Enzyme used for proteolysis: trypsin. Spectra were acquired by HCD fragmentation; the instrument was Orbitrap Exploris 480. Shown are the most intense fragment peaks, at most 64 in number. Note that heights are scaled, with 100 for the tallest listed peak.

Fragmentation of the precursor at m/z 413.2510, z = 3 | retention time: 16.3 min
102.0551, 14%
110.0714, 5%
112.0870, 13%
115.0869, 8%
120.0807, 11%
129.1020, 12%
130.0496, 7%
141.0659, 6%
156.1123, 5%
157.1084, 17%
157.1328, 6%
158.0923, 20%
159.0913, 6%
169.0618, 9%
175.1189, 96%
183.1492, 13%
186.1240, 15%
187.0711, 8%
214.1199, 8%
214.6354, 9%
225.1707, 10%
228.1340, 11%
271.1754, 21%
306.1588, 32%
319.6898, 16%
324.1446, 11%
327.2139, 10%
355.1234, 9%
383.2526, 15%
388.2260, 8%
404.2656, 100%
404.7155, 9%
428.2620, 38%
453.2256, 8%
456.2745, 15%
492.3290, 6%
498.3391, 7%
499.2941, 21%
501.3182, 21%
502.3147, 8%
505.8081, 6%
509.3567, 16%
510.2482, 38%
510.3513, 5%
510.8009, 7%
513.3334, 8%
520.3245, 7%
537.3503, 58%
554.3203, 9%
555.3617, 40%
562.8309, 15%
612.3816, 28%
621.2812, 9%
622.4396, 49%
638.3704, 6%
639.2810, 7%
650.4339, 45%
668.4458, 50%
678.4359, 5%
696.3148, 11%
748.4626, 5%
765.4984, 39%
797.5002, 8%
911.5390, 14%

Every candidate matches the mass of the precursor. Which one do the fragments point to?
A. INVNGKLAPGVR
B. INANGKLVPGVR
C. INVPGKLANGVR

The peptide is INVNGKLAPGVR (A).

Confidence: 99%
Annotated peaks: 175.12 y1, 428.26 y4, 612.38 y6, 499.29 y5, 158.09 y1-NH3, 157.11 y1-H2O, 562.83 y11 2+, 456.27 y9 2+, 911.54 y9, 112.09 immonium R-NH3, 228.13 b2, 554.32 y11-NH3 2+, 214.64 y4 2+, 797.50 y8, 505.81 y10 2+
Probable co-eluting peptide: RLGPILR/2 at m/z 412.78, with 327.21 b3, 498.34 y4, 537.35 b5, 555.36 y5, 650.43 b6, 668.45 y6